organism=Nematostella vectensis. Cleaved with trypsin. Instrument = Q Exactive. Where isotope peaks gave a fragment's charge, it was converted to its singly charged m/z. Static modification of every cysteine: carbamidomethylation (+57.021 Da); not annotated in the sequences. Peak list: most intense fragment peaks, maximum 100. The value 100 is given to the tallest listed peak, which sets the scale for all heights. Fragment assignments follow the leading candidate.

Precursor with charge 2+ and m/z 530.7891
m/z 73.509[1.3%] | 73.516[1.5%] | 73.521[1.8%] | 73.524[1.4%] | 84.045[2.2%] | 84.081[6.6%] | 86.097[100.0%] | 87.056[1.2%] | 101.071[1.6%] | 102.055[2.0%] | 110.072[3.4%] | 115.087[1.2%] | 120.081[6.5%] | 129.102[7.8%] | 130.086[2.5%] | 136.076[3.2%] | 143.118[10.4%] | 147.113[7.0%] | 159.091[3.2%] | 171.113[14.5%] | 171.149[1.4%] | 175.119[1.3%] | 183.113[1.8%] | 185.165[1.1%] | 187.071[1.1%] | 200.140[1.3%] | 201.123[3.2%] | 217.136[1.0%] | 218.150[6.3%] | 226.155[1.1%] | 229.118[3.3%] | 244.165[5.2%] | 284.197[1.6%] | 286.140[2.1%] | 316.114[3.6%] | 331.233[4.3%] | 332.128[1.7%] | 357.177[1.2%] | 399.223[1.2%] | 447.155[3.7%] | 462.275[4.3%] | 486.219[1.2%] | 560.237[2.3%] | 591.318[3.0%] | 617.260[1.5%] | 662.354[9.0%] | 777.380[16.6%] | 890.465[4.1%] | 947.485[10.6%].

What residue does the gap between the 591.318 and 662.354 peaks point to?
The match is alanine (A): gap 71.036, residue mass 71.037.

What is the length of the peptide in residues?
The peptide has 10 residues.

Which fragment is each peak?
y1 +K = 147.11, y2 +A = 218.15, y3 +I = 331.23, y4 +M = 462.28, y5 +E = 591.32, y6 +A = 662.35, y7 +D = 777.38, y8 +L = 890.47, y9 +G = 947.49, b2 +LG = 171.11, b3 +L = 284.20, b4 +D = 399.22, y1-H2O = 129.10, y1-NH3 = 130.09, y2-H2O = 200.14, y2-NH3 = 201.12, a2 = 143.12, int DA = 187.07, int LD = 229.12, int GLD = 286.14, int DAE = 316.11, int AEM = 332.13, int GLDA = 357.18, int DAEM = 447.16, immonium E-H2O = 84.05, immonium K-NH3 = 84.08, immonium L/I = 86.10, immonium E = 102.06

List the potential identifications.
LGLDAEMIAK (0.99)

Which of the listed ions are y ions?
y1, y2, y3, y4, y5, y6, y7, y8 and y9.